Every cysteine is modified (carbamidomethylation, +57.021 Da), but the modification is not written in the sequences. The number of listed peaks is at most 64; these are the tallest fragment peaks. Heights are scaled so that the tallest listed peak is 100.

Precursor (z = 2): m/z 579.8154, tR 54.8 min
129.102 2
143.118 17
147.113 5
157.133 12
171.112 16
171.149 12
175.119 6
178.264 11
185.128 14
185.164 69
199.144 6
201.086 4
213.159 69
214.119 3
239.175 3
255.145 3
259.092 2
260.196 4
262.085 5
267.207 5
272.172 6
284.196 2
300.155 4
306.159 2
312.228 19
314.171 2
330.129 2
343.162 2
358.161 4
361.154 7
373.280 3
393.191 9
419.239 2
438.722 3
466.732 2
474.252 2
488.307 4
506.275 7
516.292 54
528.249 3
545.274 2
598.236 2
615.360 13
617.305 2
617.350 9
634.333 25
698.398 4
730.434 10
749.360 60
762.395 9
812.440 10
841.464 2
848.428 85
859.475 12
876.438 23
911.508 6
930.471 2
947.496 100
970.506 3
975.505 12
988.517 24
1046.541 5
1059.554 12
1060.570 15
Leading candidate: VAEEIEDIIK
Reliability: high
Chemical formula: C51H87N11O19 | Theoretical neutral mass: 1157.6180 Da | Error: -1.5 ppm | Explained intensity: 15% | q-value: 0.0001 | Observed mass: 1157.616 Da | Order taken from the database: none
Ion assignments: 129.102 = y1-H2O, 143.118 = a2, 147.113 = y1, 171.112 = b2, 260.196 = y2, 300.155 = b3, 373.280 = y3, 488.307 = y4, 617.350 = y5, 730.434 = y6, 841.464 = y7-H2O, 859.475 = y7, 970.506 = y8-H2O, 988.517 = y8, 1059.554 = y9

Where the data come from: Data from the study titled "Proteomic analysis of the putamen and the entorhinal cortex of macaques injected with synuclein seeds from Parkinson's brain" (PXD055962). Sample conditions: organism: Papio (baboon). enzyme=trypsin. The instrument in this experiment was Orbitrap Fusion Lumos; ions were fragmented by HCD.